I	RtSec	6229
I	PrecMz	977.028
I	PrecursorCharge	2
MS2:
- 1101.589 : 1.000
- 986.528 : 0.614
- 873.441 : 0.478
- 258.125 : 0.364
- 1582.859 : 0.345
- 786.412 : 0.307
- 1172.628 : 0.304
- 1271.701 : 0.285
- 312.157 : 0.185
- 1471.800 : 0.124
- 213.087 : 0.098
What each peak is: 1101.59 = y10; 986.53 = y9-H2O; 258.13 = b2; 1582.86 = y15; 1172.63 = y11; 1271.70 = y12; 312.16 = internal PDV; 213.09 = internal PD
Potential peptides:
  AWLPDVVAPVSTTQLAER (0.90)
Calculated monoisotopic mass: 1952.0367 Da | Matched intensity: 78% | Cleavages seen: 5 of 17 | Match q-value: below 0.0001 | Order not shown by the fragments: A1-W2, P4-V6, P9-R18

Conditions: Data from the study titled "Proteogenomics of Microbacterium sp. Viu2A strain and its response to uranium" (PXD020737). The sample was taken from Microbacterium sp. The sample: strain: Viu2A. Enzyme: trypsin. Data acquired on Q Exactive HF.